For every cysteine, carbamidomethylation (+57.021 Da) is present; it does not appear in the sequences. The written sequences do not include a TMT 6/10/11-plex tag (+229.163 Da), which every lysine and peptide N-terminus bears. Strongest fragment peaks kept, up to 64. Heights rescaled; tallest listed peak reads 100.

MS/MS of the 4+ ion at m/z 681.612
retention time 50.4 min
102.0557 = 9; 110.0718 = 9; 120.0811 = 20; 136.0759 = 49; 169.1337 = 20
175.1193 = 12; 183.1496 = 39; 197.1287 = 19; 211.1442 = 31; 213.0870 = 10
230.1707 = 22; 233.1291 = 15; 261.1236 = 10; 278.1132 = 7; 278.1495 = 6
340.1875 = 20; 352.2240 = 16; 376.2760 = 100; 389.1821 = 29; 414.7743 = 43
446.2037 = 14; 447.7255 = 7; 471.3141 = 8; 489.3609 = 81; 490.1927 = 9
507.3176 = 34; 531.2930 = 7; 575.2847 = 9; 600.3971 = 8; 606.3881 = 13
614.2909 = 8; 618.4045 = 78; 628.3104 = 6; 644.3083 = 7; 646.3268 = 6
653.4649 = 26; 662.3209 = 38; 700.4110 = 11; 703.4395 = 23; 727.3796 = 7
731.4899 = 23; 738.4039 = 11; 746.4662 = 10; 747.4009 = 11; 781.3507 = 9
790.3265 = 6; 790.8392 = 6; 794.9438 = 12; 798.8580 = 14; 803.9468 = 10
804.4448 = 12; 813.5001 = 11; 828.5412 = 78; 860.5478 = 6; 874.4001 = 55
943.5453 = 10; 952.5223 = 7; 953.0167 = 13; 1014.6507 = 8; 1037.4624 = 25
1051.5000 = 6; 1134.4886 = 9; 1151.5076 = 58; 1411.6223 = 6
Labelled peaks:
| m/z | ion |
|---|---|
| 102.06 | Imm-E |
| 136.08 | Imm-Y |
| 169.13 | int(VP-28) |
| 183.15 | int(PL-28) |
| 197.13 | int(VP) |
| 211.14 | int(PL) |
| 213.09 | int(PD) |
| 230.17 | tag ion |
| 233.13 | int(PY-28) |
| 261.12 | int(PY) |
| 278.11 | int(YN) |
| 340.19 | int(PLQ(+0.98)) |
| 376.28 | y1 |
| 389.18 | int(PYQ) |
| 414.77 | y5(2+) |
| 446.20 | int(PYQG) |
| 489.36 | y2 |
| 490.19 | int(PDYN) |
| 575.28 | b3 |
| 600.40 | y3-18 |
| 618.40 | y3 |
| 644.31 | b4-18 |
| 662.32 | b4 |
| 731.49 | y4 |
| 828.54 | y5 |
| 874.40 | b6 |
| 1014.65 | y7 |
| 1037.46 | b7 |
| 1134.49 | b8-17 |
| 1151.51 | b8 |
| 1411.62 | b10 |
Assignment: EESSPDYNPYQGISVPLQ(+0.98)LK, 0.99
Modifications: deamidation on Q18
Explained intensity: 71%
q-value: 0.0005
From protein: Secretogranin-2 (Scg2, P10362)
Organism: Rattus norvegicus
Neutral mass: 2722.419 Da
Order taken from the database: E1-S3, P5-D6, P9-Y10, Q11-I13, S14-V15

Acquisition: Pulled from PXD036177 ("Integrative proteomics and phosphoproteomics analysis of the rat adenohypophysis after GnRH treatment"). The sample is from Rattus norvegicus. Sample details: material: adenohypophysis; multiplexed conditions: negative control and GnRH (gonadorelin) treated. Protein cleavage by trypsin. The fragmentation method was HCD, and the measurements were made on Q Exactive HF.